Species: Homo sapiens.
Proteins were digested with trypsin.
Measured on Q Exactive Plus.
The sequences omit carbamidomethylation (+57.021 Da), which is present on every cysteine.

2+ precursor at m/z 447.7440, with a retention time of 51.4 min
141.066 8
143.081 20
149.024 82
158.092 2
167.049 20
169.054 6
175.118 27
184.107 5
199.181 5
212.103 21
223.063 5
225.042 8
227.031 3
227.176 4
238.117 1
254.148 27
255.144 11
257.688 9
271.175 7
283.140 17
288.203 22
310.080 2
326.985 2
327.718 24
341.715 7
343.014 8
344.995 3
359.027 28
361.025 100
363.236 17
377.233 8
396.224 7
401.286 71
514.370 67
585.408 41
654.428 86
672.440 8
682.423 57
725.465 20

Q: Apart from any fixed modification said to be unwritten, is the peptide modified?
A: Yes, the peptide bears phosphorylation on S3.

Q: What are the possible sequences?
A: AAS[Phospho]ALLLR, probability 0.99

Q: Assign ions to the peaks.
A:
143.081,b2
158.092,y1-NH3
175.118,y1
199.181,LL-CO internal
212.103,b3-H3PO4
227.176,LL internal
257.688,y4++
271.175,y2-NH3
283.140,b4-H3PO4
288.203,y2
310.080,b3
327.718,y6-H3PO4++
363.236,y7-H3PO4++
396.224,b5-H3PO4
401.286,y3
514.370,y4
585.408,y5
654.428,y6-H3PO4
725.465,y7-H3PO4

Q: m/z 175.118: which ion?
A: The ion observed at m/z 175.118 is y1. It represents the last residue (R), charge 1+.

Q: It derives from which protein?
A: Iron-sulfur cluster assembly enzyme ISCU (ISCU, Q9H1K1), residues 12 to 19.

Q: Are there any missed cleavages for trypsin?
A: Missed sites: 0.

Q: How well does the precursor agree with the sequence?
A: The computed m/z is 447.7441; the error is therefore -0.1 ppm.